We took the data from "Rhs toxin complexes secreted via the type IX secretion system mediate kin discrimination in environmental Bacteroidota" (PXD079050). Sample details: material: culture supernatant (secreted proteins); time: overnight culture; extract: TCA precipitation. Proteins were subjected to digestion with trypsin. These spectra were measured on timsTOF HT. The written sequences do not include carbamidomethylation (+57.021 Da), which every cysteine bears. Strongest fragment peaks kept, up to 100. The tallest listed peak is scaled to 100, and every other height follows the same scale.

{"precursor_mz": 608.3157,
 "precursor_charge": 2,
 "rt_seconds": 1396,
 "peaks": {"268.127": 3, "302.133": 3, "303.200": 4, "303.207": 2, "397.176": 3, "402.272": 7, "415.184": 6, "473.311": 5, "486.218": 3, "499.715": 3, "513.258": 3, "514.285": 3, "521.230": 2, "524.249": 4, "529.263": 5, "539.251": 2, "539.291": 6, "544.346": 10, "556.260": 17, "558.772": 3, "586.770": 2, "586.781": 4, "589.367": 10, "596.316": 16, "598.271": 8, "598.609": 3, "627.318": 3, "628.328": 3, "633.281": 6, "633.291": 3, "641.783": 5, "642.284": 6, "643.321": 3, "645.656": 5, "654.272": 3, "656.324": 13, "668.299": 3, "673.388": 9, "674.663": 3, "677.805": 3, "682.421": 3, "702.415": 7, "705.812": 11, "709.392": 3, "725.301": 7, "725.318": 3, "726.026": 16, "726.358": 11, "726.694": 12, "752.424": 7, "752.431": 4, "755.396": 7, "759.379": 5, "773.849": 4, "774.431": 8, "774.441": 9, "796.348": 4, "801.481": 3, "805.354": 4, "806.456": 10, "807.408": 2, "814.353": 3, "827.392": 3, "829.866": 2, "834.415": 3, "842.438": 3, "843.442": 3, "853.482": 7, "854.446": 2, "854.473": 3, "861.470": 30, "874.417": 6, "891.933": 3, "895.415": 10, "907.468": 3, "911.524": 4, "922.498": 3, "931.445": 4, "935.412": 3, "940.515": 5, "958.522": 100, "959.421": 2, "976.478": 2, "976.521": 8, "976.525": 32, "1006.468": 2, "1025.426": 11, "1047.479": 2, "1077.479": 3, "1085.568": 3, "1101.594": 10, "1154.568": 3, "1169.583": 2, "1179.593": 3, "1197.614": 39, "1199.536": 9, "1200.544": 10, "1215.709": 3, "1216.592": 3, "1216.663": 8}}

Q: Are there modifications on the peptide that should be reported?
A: No.

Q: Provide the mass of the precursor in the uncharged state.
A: 1214.617 Da, from (m/z − 1.00728) × 2.

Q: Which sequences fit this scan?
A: QEPSTEAAVVGK [high]

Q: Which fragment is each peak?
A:
m/z 302.133: internal-TEA
m/z 303.200: y3+
m/z 402.272: y4+
m/z 415.184: internal-EPST
m/z 473.311: y5+
m/z 486.218: internal-PSTEA
m/z 544.346: y6+
m/z 654.272: b6-H2O+
m/z 673.388: y7+
m/z 725.318: b7-H2O+
m/z 774.431: y8+
m/z 796.348: b8-H2O+
m/z 814.353: b8+
m/z 861.470: y9+
m/z 895.415: b9-H2O+
m/z 940.515: y10-H2O+
m/z 958.522: y10+
Probably mixed in: VGGDRDAHGCIGSAGYTYSQVKK, charge 4, m/z 607.30; its peaks: y5+ 589.367, y6+ 752.431, y7+ 853.482, b10+ 1025.426